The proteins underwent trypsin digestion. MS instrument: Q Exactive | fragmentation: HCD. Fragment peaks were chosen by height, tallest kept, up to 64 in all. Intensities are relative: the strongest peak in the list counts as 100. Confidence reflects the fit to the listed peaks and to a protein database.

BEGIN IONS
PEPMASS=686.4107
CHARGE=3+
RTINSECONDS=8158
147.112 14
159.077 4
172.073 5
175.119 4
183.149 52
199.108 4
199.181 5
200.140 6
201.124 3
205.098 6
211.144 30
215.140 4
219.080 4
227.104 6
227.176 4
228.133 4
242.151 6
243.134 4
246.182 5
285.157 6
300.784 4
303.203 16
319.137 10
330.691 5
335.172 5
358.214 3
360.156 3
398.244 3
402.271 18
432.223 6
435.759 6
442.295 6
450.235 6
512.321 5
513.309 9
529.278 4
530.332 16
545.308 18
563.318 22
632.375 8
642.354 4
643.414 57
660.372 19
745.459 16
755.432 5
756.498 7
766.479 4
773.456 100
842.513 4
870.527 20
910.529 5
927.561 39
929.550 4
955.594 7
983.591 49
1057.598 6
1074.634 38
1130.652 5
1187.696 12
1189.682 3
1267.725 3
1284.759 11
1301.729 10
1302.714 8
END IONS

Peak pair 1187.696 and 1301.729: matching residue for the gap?
With a residue mass of 114.043, asparagine (N) matches the gap of 114.033.

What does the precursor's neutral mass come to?
Mass (neutral) 2056.210 Da, computed as (m/z − 1.00728) × 3.

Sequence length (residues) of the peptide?
A total of 20 residues.

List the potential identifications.
LPPGPTPLPIFGNILQVGVK
Match confidence: 95%
Alternative assignments: none

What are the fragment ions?
y1 +K = 147.112 | y2 +V = 246.182 | y3 +G = 303.203 | y4 +V = 402.271 | y5 +Q = 530.332 | y6 +L = 643.414 | y7 +I = 756.498 | y9 +GN = 927.561 | y10 +F = 1074.634 | y12 +PI = 1284.759 | b2 +LP = 211.144 | b6 = 563.318 | b7 +P = 660.372 | b8 +L = 773.456 | b10 +PI = 983.591 | b11 +F = 1130.652 | b12 +G = 1187.696 | b13 +N = 1301.729 | y5-NH3 = 513.309 | y9-NH3 = 910.529 | y10-NH3 = 1057.598 | y12-NH3 = 1267.725 | b6-H2O = 545.308 | b7-H2O = 642.354 | a2 = 183.149 | a7 = 632.375 | a8 = 745.459 | a10 = 955.594 | GN internal = 172.073 | PT internal = 199.108 | IL-CO internal = 199.181 | NI-CO internal = 200.140 | FG internal = 205.098 | IL internal = 227.176 | NI internal = 228.133 | LQ internal = 242.151 | GNI internal = 285.157 | PIF internal = 358.214 | IFGN internal = 432.223 | PPGPT internal = 450.235 | PIFGN internal = 529.278

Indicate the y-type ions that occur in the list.
y1, y2, y3, y4, y5, y6, y7, y9, y10 and y12.

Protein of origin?
Cytochrome P450 2C70 (Cyp2c70, P19225), residues 29 to 48; it is shared, with other genes numbering 1.

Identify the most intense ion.
The peak at m/z 773.456 is the ion b8, which here means the first 8 residues (LPPGPTPL), charge 1+.